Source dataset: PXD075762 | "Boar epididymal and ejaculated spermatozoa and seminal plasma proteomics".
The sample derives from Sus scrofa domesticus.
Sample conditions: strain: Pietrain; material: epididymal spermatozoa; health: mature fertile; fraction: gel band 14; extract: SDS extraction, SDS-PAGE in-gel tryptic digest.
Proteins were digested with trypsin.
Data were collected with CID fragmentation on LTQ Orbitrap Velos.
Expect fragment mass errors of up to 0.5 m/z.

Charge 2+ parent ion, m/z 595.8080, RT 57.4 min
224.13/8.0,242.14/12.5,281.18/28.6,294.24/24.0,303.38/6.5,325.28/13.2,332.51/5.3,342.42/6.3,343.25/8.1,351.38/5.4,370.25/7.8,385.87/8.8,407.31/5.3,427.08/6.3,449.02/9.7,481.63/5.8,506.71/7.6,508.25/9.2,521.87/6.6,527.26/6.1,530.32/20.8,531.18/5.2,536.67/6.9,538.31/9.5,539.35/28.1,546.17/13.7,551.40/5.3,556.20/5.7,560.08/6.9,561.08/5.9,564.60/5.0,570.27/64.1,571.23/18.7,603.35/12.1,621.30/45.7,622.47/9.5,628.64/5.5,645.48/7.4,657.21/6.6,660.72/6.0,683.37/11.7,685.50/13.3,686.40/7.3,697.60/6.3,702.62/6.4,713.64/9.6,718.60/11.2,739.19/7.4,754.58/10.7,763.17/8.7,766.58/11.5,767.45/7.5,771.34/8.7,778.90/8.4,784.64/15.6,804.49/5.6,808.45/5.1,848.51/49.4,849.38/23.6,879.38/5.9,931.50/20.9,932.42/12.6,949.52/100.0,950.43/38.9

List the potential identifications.
#1 (ac)-AKTYDYLFK (0.99)

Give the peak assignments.
b2-H2O 224.13, b2 242.14, y2 294.24, b3-H2O 325.28, b3 343.25, y3 407.31, y8^2 539.35, y4 570.27, y4 isotope 571.23, b5-H2O 603.35, b5 621.30, b5 isotope 622.47, y5 685.50, y5 isotope 686.40, y6 848.51, y6 isotope 849.38, b7-H2O 879.38, y7-H2O 931.50, y7-H2O isotope 932.42, y7 949.52, y7 isotope 950.43

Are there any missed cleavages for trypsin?
1 left uncut: after K2.

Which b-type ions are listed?
b2, b3 and b5.

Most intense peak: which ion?
The ion y7 gives the peak at m/z 949.52; it corresponds to the last 7 residues (TYDYLFK), charge 1+.

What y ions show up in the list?
y2, y3, y4, y5, y6, y7 and y8.